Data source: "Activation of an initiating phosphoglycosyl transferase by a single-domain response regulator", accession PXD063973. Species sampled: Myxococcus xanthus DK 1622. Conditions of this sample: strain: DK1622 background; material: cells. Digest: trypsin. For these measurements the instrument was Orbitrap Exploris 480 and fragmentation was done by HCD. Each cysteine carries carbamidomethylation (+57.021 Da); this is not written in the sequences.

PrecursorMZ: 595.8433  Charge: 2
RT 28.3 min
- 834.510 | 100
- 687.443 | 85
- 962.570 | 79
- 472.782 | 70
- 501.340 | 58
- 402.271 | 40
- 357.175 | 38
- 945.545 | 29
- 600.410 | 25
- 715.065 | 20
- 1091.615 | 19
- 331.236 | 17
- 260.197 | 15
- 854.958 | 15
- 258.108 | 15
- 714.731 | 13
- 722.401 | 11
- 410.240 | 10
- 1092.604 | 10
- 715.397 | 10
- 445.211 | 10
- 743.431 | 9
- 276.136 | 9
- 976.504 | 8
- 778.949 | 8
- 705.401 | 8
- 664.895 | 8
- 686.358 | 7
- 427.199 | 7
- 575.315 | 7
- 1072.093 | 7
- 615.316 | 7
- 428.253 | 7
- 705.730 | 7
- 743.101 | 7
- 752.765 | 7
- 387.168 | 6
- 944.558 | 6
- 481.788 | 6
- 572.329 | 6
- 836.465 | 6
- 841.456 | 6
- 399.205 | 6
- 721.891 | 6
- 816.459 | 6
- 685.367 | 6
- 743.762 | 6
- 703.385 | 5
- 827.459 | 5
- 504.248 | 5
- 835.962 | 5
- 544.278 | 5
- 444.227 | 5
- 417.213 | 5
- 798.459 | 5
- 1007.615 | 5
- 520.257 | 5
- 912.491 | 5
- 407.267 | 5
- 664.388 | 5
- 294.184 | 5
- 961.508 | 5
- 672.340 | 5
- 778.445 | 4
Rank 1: VEQFSVVAALK
Est. probability: 0.99
Mods: none; Precursor error: +1.2 ppm; Backbone bonds with an ion: 9 of 10; From protein: GTPase Der (der, Q1D5X5); Organism: Myxococcus xanthus; Precursor neutral mass: 1189.672 Da
Assignments: EQ internal 258.11 | y2 260.20 | QF internal 276.14 | y3 331.24 | b3 357.18 | y4 402.27 | y9-H2O²⁺ 472.78 | y9²⁺ 481.79 | y5 501.34 | b4 504.25 | y6 600.41 | b6-H2O 672.34 | y7 687.44 | y8 834.51 | y9-H2O 944.56 | y9-NH3 945.55 | y9 962.57 | y10 1091.62